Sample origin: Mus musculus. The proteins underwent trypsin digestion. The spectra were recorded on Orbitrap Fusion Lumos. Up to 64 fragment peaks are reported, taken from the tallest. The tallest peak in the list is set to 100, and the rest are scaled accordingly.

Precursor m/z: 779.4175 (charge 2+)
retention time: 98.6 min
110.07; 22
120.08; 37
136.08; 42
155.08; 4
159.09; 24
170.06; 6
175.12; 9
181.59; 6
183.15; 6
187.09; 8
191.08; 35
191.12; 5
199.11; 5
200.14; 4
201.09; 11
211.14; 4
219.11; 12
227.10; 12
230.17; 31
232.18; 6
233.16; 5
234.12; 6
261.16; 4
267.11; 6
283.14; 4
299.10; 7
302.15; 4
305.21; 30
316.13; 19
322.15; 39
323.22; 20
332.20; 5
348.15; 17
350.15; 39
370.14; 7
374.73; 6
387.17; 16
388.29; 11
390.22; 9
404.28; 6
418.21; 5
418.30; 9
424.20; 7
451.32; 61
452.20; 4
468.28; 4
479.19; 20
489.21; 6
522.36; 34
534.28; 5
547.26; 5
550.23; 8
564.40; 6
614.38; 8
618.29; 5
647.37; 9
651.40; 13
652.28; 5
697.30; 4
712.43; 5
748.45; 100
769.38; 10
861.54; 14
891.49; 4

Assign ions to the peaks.
120.08	imm(F)
136.08	imm(Y)
159.09	imm(W)
183.15	internal-LP-CO
191.12	internal-AF-CO
199.11	internal-PE-CO
201.09	internal-EA
211.14	internal-LP
219.11	internal-AF
227.10	internal-PE
233.16	internal-FL-CO
261.16	internal-FL
305.21	intact tag
316.13	internal-WE
322.15	a2
332.20	internal-AFL
348.15	internal-EAF
350.15	b2
387.17	internal-WEA
451.32	y1
479.19	b3
522.36	y2
550.23	b4
651.40	y3
697.30	b5
748.45	y4
861.54	y5

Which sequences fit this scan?
* YWEAFLPEAK[TMTpro] (99%)

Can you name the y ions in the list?
y1, y2, y3, y4 and y5.